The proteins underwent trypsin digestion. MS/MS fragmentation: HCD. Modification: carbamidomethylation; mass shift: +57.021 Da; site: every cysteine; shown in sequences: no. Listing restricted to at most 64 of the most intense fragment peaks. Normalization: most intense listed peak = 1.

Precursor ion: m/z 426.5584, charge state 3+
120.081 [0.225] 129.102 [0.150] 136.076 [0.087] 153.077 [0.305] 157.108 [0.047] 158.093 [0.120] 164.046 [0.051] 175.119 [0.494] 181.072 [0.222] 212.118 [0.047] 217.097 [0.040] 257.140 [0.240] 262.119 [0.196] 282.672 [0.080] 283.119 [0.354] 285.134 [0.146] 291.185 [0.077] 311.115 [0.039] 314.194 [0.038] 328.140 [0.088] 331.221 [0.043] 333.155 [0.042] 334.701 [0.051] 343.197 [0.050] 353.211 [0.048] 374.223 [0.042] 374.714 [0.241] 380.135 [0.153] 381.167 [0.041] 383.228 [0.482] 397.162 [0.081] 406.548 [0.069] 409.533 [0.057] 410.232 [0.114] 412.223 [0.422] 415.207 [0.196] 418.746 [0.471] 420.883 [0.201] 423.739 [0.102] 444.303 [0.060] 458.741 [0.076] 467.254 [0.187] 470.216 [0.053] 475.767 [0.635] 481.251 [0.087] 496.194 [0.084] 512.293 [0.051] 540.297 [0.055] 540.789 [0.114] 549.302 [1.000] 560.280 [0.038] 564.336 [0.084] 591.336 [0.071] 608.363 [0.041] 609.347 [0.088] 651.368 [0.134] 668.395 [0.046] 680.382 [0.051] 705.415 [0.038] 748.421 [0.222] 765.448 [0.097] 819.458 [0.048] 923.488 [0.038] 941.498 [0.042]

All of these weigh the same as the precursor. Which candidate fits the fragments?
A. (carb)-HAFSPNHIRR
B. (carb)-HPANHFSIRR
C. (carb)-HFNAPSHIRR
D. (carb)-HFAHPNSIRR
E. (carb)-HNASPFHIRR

Answer: C

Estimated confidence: 99%
Annotated peaks: 120.081 F immonium, 153.077 a1, 157.108 y1-H2O, 158.093 y1-NH3, 175.119 y1, 181.072 b1, 262.119 int FN, 282.672 y4-NH3 2+, 291.185 y4 2+, 314.194 y2-NH3, 328.140 b2, 331.221 y2, 333.155 int FNA, 334.701 y5 2+, 374.223 y6-H2O 2+, 374.714 y6-NH3 2+, 383.228 y6 2+, 410.232 y7-NH3 2+, 418.746 y7 2+, 420.883 parent-NH3 3+, 444.303 y3, 467.254 y8-NH3 2+, 475.767 y8 2+, 496.194 b4-NH3, 540.297 y9-H2O 2+, 540.789 y9-NH3 2+, 549.302 y9 2+, 564.336 y4-NH3, 591.336 int PSHIR, 651.368 y5-NH3, 668.395 y5, 748.421 y6-NH3, 765.448 y6, 819.458 y7-NH3